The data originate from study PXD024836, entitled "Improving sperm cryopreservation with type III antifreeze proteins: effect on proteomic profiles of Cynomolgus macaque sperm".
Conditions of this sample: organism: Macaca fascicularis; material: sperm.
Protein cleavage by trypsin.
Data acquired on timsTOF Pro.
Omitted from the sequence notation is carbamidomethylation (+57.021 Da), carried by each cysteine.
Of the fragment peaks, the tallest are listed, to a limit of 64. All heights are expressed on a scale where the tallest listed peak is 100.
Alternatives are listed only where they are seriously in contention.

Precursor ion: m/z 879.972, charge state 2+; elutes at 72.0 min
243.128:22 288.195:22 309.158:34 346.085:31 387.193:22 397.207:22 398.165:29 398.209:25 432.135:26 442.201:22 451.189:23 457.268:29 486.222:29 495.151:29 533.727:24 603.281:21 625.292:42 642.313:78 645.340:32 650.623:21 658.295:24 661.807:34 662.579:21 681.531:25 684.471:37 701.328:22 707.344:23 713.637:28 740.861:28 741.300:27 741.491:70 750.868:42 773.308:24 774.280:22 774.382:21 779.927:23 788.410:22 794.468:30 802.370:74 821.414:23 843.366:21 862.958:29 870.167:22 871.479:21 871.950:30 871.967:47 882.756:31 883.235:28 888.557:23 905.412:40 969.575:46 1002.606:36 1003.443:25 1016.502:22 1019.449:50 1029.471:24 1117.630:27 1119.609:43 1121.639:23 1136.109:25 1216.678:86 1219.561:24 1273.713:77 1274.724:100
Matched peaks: 684.471 -> y6 | 741.491 -> y7 | 888.557 -> y8 | 1002.606 -> y9 | 1117.630 -> y10 | 1216.678 -> y11 | 1273.713 -> y12 | 486.222 -> b5 | 642.313 -> b7 | 398.165 -> b4-NH3 | 625.292 -> b7-NH3 | 1274.724 -> y12 isotope
Possible identities:
1. VSNNAGVDNFGLGLLLR (good, 90%)
Chemical formula: C77H127N23O24
Intensity explained: 30%
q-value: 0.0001
Precursor neutral mass: 1757.929 Da
Cleavage: one end was not made by the enzyme